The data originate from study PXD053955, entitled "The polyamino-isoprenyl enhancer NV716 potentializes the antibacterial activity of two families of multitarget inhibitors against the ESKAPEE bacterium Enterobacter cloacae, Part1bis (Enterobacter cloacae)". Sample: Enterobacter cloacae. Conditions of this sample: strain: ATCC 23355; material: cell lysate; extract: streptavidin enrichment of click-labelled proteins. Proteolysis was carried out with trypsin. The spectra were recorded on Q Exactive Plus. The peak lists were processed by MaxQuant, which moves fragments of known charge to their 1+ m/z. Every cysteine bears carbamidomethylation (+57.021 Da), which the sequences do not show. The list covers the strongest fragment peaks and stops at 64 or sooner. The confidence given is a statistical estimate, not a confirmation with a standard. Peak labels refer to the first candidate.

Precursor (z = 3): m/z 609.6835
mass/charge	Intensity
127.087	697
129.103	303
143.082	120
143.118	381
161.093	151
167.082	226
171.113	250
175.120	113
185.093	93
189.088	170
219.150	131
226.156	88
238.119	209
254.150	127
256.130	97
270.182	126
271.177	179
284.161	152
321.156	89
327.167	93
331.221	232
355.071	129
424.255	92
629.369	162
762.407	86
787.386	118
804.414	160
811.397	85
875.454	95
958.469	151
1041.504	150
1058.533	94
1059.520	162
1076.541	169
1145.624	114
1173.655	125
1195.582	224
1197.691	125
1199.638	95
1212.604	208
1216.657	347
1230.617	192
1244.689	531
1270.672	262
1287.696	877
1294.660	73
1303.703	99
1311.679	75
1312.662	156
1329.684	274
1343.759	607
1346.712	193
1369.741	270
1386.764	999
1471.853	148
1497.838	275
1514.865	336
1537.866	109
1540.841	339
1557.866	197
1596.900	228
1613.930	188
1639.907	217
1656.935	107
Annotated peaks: 175.120 y1 +R, 804.414 y8, 1656.935 y16, 171.113 b2 +LG, 271.177 y2-NH3, 787.386 y8-NH3, 1639.907 y16-NH3, 143.118 a2
First choice: LGNGRVKAINAGYGAPIR - 0.60
Precursor neutral mass: 1826.029 Da